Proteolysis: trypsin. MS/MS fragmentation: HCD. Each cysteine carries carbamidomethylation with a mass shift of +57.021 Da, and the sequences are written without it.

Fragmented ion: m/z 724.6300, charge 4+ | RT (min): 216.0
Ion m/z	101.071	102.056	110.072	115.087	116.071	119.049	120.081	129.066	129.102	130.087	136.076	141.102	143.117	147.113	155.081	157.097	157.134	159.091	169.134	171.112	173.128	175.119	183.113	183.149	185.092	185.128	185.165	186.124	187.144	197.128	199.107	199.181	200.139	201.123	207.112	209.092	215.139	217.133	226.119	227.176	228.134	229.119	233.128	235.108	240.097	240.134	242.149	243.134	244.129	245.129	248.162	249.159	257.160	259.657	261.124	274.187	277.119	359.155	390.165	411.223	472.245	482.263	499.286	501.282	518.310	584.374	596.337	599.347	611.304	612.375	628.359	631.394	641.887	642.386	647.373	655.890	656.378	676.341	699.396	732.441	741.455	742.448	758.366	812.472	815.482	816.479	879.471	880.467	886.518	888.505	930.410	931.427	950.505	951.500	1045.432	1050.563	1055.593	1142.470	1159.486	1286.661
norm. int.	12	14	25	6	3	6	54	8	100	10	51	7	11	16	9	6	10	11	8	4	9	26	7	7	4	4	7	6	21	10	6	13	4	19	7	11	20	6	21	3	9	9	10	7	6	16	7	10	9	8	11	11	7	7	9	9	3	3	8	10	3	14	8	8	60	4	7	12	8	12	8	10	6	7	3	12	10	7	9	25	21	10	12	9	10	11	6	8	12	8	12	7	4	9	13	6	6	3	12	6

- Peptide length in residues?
  The peptide is 25 residues long.

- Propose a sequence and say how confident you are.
  KQEIIKVTEQLIEAINN(deam)GDFEAYTK [0.95]

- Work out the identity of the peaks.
  101.071,imm. Q
102.056,imm. E
116.071,y2-NH3++
120.081,b2-H2O++
129.102,y1-H2O
130.087,y1-NH3
136.076,imm. Y
147.113,y1
185.092,b3-NH3++
240.134,b2-NH3
248.162,y2
257.160,b2
359.155,internal TEQ
411.223,y3
482.263,y4
499.286,b4
518.310,b13+++
584.374,a5
599.347,b10++
611.304,y5
612.375,b5
647.373,b11-NH3++
655.890,b11++
758.366,y6
812.472,b14++
880.467,y23+++
930.410,y8
1045.432,y9
1142.470,y10-NH3
1159.486,y10

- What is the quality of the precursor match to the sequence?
  Computed m/z 724.6301, giving -0.1 ppm error.

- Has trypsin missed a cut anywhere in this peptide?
  The count is 2, after K1 and K6.